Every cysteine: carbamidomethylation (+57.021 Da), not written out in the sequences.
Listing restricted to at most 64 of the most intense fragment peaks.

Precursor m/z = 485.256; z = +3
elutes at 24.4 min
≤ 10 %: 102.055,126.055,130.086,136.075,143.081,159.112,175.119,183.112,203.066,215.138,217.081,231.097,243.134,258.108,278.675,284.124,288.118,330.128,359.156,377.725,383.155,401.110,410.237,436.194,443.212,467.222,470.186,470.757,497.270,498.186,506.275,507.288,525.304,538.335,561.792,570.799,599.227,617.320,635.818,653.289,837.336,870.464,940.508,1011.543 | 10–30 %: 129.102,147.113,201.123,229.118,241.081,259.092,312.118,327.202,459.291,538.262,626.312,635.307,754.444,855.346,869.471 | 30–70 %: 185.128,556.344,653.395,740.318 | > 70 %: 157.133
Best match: ALEEAADTPPPSKK (0.99)
Chemical formula: C63H104N16O23 | Cleavages seen: 10 of 13 | Residues whose order the peaks leave open: A1-L2, P11-K13
Fragment annotation:
y(1): 147.113
y(4): 459.291
y(5): 556.344
y(5) 2+: 278.675
y(6): 653.395
y(6) 2+: 327.202
y(7): 754.444
y(7) 2+: 377.725
y(8): 869.471
y(9): 940.508
y(9) 2+: 470.757
y(10): 1011.543
y(10) 2+: 506.275
y(11) 2+: 570.799
b(2): 185.128
b(4): 443.212
y(1)-H2O: 129.102
y(1)-NH3: 130.086
y(5)-H2O: 538.335
y(10)-H2O 2+: 497.270
y(11)-H2O 2+: 561.792
y(12)-H2O 2+: 626.312
a(2): 157.133
int. AA: 143.081
int. LE-CO: 215.138
int. DT: 217.081
int. EE-CO: 231.097
int. EE-H2O: 241.081
int. LE: 243.134
int. AAD: 258.108
int. EE: 259.092
int. ADT: 288.118
int. EEA-H2O: 312.118
int. EEA: 330.128
int. AADT: 359.156
int. PPSK: 410.237
int. PPPSK: 507.288
imm E: 102.055

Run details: Derived from Marchantia polymorpha. Experimental condition: run type: fraction series; material: thallus with rhizoids; pooled conditions: Tak-1, Tak-2, Mpfer-1, Mpmri-1; extract: strong cation exchange fractionation; fraction: SCX fraction 5. Digestion protease: trypsin. Note that the data were acquired on Q Exactive Plus with HCD fragmentation.